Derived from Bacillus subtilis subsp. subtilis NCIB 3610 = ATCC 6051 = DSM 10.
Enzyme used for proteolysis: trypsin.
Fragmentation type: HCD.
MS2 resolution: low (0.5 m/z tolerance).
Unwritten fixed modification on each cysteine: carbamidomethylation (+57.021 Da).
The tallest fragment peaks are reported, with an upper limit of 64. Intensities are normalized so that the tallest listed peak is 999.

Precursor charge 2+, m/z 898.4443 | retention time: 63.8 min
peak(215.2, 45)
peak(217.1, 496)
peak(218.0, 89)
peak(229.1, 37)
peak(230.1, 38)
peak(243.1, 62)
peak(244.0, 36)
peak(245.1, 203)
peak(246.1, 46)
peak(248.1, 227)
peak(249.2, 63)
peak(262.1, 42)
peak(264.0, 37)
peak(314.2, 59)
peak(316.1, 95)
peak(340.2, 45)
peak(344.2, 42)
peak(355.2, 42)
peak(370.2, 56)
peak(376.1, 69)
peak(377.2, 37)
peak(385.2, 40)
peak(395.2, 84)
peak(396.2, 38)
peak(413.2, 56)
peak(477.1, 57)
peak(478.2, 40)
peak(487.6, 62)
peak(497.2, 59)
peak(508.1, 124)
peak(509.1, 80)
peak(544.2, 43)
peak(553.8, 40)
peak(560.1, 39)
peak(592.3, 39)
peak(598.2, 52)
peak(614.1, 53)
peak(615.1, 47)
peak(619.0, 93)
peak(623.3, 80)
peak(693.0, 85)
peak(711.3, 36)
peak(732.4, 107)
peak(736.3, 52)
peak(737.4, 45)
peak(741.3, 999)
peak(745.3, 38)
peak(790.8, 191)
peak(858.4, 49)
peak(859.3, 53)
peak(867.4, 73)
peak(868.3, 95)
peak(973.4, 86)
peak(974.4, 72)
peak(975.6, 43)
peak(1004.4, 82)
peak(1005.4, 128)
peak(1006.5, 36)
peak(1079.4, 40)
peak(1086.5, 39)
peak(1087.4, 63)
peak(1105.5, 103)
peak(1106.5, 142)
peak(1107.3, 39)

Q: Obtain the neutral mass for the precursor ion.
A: 1794.874 Da, calculated as (m/z − 1.00728) × 2.

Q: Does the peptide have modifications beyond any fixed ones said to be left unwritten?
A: None to report.

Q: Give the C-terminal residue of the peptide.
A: Lysine (K).

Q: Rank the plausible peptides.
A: TDVPFMTHMLDLFTK
Estimated confidence: 99%

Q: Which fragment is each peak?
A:
b2 217.1
y2-H2O 230.1
y2 248.1
b3 316.1
a4 385.2
y3 or b4-H2O 395.2
b4 413.2
y4 508.1
y10++ 619.0
y5 623.3
y6 736.3
y12++ 741.3
y13++ 790.8
y7 867.4
y8 1004.4
y9-H2O 1087.4
y9 1105.5